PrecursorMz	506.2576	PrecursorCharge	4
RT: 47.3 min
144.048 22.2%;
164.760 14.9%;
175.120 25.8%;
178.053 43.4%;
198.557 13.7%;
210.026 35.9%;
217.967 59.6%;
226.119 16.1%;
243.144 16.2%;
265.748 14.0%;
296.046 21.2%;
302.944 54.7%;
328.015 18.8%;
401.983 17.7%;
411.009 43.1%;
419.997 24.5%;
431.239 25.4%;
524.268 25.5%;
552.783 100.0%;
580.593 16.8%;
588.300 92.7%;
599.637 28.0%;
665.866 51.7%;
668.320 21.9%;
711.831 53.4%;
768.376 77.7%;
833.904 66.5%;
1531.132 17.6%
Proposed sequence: INKMLSC[Carbamidomethyl]AGADRLQTGMR (confident, 99%)
Chemical formula: C81H144N28O26S3 | Mass error: +2.2 ppm | Matched intensity: 50% | Bonds covered: 9 of 17 | Residues the ladder does not order: I1-K3, A10-D11, R12-M17
Interpreted peaks: y1 at 175.12 | internal NK at 243.14 | y7++ at 431.24 | y9++ at 524.27 | y10++ at 552.78 | y11++ at 588.30 | y12++ at 668.32 | y13++ at 711.83 | y14++ at 768.38 | y15++ at 833.90

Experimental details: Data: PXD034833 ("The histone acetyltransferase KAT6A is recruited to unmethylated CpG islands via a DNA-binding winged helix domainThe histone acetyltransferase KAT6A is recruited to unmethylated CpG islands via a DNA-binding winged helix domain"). Sample species: Homo sapiens. Sample conditions: strain: HEK293; material: cells; extract: FLAG immunoprecipitation. Protease for the digest: trypsin. MS2 spectra: HCD, acquired on Q Exactive HF.